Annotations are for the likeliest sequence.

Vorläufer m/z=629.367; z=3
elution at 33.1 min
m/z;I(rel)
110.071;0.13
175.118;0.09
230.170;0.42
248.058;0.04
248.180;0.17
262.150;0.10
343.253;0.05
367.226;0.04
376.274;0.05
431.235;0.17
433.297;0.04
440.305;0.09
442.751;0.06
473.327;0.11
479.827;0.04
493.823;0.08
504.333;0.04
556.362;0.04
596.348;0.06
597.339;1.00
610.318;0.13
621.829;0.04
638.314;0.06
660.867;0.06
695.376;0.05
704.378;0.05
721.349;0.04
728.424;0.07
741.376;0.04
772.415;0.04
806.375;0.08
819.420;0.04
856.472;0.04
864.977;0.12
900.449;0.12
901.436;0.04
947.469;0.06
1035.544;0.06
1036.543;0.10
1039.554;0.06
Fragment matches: y1 +R 175.118 | y4 +GQA 431.235 | y9 900.449 | y13^2 772.415 | b1 +(+229.16)-L 343.253 | b5^2 493.823 | b10^2 728.424 | intact tag 230.170
Candidates, best first:
1. (+229.16)-LANTK(+229.16)PTVGDGQAR, probable
Calculated mass: 1885.0787 Da; Backbone bonds with an ion: 4 of 13; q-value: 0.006; From protein: Poly(ADP-ribose) glycohydrolase (Parg, O88622); Protein positions: 214-227; Observed mass: 1885.079 Da

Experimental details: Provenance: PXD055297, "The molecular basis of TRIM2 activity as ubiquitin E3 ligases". Organisms in this study: Homo sapiens and Mus musculus. enzyme=trypsin. Which fragmentation method? HCD.